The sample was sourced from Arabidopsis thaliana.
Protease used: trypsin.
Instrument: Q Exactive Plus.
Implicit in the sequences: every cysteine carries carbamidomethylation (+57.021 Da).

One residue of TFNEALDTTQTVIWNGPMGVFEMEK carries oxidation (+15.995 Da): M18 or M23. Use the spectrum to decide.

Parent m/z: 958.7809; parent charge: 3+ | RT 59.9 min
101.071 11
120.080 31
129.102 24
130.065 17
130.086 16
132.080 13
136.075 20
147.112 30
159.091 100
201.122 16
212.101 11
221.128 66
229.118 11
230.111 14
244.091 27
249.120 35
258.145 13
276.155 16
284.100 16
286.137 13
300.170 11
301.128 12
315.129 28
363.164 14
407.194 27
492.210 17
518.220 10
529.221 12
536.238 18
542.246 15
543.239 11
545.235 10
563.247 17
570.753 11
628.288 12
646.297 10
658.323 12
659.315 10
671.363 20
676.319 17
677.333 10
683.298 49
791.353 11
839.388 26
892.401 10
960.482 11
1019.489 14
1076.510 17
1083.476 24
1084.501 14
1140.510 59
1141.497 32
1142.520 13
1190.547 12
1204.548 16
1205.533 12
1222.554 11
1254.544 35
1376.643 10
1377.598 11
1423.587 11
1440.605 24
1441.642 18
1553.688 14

site: M18 | peptide: TFNEALDTTQTVIWNGPM(+15.99)GVFEMEK. The evidence from y(3) at 407.194, y(5) at 683.298 and y(7) at 839.388 fits M18 and not M23.

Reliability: 0.99
Peak labels:
mz,ion
147.112,y(1) +K
276.155,y(2) +E
407.194,y(3) +M
536.238,y(4) +E
683.298,y(5) +F
839.388,y(7) +GV
1083.476,y(9) +PM(+15.99)
542.246,y(9)^2
1140.510,y(10) +G
570.753,y(10)^2
1254.544,y(11) +N
1440.605,y(12) +W
1553.688,y(13) +I
249.120,b(2) +TF
363.164,b(3) +N
492.210,b(4) +E
563.247,b(5) +A
676.319,b(6) +L
791.353,b(7) +D
892.401,b(8) +T
1222.554,b(11) +TQT
129.102,y(1)-18
130.086,y(1)-17
258.145,y(2)-18
130.065,y(2)-17^2
518.220,y(4)-18
1190.547,y(11)-64
1423.587,y(12)-17
545.235,b(5)-18
658.323,b(6)-18
659.315,b(6)-17
1204.548,b(11)-18
1205.533,b(11)-17
221.128,a(2)
201.122,internal TV
212.101,internal TQ-18
229.118,internal LD
230.111,internal TQ
244.091,internal NE
300.170,internal IW
301.128,internal WN
315.129,internal NEA
101.071,imm(Q)
120.080,imm(F)
159.091,imm(W)